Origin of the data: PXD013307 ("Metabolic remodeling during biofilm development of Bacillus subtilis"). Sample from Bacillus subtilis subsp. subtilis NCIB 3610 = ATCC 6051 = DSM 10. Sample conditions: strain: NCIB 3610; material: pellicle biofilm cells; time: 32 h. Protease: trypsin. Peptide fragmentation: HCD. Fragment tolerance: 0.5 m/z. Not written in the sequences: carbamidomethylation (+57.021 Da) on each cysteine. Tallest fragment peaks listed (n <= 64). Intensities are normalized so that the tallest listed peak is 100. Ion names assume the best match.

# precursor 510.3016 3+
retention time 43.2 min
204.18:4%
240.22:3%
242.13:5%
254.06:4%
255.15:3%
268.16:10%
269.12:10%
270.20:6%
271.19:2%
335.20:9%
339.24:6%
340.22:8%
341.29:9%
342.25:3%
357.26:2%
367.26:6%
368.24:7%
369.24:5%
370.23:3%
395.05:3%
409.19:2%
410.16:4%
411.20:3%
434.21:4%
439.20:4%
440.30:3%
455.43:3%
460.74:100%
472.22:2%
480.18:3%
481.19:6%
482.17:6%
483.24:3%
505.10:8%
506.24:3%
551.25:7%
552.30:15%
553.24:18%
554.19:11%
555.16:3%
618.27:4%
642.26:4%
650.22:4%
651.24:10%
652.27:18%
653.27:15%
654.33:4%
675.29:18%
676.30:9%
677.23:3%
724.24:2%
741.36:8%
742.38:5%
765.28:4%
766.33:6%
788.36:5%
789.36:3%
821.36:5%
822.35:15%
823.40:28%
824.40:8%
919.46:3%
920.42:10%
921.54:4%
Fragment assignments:
675.29 → y7
676.30 → y7 M+1
335.20 → y3
505.10 → y5
741.36 → b7
788.36 → y8
434.21 → y4
204.18 → y2
642.26 → b6
618.27 → y6
506.24 → y5 M+1
472.22 → b4
Peptide call: SKQQIGVIGLAVMGK, highly likely, 90%
Calculated monoisotopic mass: 1527.8807 Da; Precursor mass error: +1.5 ppm; Share of listed intensity explained: 15%; Bond coverage: 9 of 14; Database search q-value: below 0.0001; From protein: 6-phosphogluconate dehydrogenase, NADP(+)-dependent, decarboxylating (gndA, P80859)